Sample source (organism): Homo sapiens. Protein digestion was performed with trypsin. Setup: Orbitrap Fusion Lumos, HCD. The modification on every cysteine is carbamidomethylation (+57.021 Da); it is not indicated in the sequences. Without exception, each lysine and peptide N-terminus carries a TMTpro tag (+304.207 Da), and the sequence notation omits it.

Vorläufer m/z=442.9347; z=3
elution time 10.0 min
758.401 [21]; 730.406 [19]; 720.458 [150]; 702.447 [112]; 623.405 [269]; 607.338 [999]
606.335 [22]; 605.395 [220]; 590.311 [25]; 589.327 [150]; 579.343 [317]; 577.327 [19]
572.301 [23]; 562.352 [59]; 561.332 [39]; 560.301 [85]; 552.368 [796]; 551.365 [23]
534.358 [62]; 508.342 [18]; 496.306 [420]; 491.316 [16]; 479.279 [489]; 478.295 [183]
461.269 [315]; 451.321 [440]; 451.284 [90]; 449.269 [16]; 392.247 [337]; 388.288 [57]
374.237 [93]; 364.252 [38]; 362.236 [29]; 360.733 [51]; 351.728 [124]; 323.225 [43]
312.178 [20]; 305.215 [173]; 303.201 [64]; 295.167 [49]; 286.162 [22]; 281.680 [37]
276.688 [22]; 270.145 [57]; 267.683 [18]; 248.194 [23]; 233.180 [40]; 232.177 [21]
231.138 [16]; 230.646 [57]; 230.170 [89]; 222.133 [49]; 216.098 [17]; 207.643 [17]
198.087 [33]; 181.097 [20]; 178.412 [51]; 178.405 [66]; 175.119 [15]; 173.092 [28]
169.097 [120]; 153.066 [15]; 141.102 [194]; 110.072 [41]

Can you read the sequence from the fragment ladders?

The precursor at m/z 442.9347, charge 3+, has a neutral mass of 1325.782 Da.

Starting from water plus a proton (19.018), the y series reads from the C-terminus:
y1 451.321: +432.303 = K(+304.21)
y2 552.368: +101.047 = T
y3 623.405: +71.037 = A
y4 720.458: +97.053 = P
From the last y ion to the intact peptide (MH+): 606.33 = a gap of unknown composition

Start at 1.007 (a proton) and follow the b series from the N-terminus:
b1 392.247: +391.240 = S with the terminal +304.21
b2 479.279: +87.032 = S
b3 607.338: +128.059 = Q

Spectrum assigned to SSQPATK (calc. 1325.780 Da).

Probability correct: 99%
Annotated peaks: y(1) 451.321, y(2) 552.368, y(2)++ 276.688, y(3) 623.405, y(4) 720.458, y(4)++ 360.733, b(1) 392.247, b(2) 479.279, b(3) 607.338, y(2)-H2O 534.358, y(2)-H2O++ 267.683, y(3)-H2O 605.395, y(3)-H2O++ 303.201, y(4)-H2O 702.447, y(4)-H2O++ 351.728, b(2)-H2O 461.269, b(3)-H2O 589.327, b(3)-NH3 590.311, b(5)-NH3 758.401, a(1) 364.252, a(2) 451.284, a(3) 579.343, int(PA-CO) 141.102, int(PA) 169.097, int(AT) 173.092, int(SQ-H2O) 198.087, int(SQ) 216.098, int(PAT) 270.145, tag ion 305.215